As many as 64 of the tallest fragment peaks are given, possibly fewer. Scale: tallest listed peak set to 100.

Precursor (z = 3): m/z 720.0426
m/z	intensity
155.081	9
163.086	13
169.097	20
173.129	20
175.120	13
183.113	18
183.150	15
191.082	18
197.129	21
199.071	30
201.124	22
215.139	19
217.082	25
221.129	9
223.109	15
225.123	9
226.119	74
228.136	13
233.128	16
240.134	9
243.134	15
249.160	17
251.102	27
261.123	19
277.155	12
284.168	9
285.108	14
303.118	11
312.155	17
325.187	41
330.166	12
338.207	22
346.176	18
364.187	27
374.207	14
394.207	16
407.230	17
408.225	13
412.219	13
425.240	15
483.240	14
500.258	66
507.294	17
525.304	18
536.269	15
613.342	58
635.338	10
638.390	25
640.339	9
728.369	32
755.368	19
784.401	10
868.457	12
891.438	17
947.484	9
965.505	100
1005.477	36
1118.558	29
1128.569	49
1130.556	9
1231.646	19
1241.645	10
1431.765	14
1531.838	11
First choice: (pyro)-QLLSELSYIYPIDLNEHK
ID confidence: 0.99
Precursor error: +3.0 ppm
Matched intensity: 30%
Bond coverage: 10 of 17
From protein: UV radiation resistance-associated gene protein (UVRAG, Q9P2Y5)
Taxon: Homo sapiens
Precursor neutral mass: 2157.106 Da
Order taken from the database: Q1-L2, E5-Y8, L14-E16, H17-K18
Annotation: 197.129 a2, 225.123 b2, 284.168 y2, 312.155 int(LSE-H2O), 330.166 int(LSE), 338.207 b3, 346.176 int(LSY-H2O), 364.187 int(LSY), 374.207 int(IYP), 407.230 b4-H2O, 425.240 b4, 536.269 b5-H2O, 640.339 y5, 755.368 y6, 868.457 y7, 947.484 y8-H2O, 965.505 y8, 1128.569 y9, 1241.645 y10

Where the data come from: The sample was sourced from Homo sapiens. Conditions of this sample: material: cell line; strain: JHOS4. Proteolytic enzyme: trypsin. Fragmentation mode: HCD.